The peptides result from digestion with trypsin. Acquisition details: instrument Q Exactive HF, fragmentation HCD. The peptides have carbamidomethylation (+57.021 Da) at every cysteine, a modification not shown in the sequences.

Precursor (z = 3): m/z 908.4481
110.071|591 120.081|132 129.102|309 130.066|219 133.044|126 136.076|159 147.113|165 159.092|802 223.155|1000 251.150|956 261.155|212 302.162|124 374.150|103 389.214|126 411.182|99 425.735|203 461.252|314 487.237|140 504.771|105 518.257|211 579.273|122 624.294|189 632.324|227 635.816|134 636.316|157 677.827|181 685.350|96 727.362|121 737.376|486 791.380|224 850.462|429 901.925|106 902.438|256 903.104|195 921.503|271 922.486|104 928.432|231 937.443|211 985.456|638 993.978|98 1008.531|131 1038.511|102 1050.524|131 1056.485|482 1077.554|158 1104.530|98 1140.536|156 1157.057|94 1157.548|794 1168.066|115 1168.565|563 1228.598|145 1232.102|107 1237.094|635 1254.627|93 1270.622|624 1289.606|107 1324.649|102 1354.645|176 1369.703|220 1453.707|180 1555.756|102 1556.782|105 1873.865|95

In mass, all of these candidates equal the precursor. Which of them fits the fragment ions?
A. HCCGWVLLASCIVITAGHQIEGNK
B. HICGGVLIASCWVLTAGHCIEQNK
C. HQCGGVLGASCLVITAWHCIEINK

Answer B: HICGGVLIASCWVLTAGHCIEQNK. b and y ions matched to peaks: 3 for A, 38 for B and 4 for C.

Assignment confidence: high
Fragment annotation: y1 147.113; y2 261.155; y3 389.214; y4 518.257; y6 791.380; y7 928.432; y8 985.456; y9 1056.485; y10 1157.548; y10++ 579.273; y11 1270.622; y11++ 635.816; y12 1369.703; y12++ 685.350; y13 1555.756; y15++ 901.925; y16 1873.865; y16++ 937.443; y17++ 993.978; y18++ 1050.524; y22++ 1237.094; b2 251.150; b3 411.182; b6 624.294; b7 737.376; b8 850.462; b8++ 425.735; b9 921.503; b9++ 461.252; b10 1008.531; b10++ 504.771; b11 1168.565; b12 1354.645; b12++ 677.827; b13 1453.707; b13++ 727.362; b21++ 1168.066; b22++ 1232.102; y1-H2O 129.102; y22-NH3++ 1228.598; a2 223.155; p-H2O+++ 902.438; internal-CGGV 374.150; imm. H 110.071; imm. C(cam) 133.044; imm. W 159.092; y11++ 13C 636.316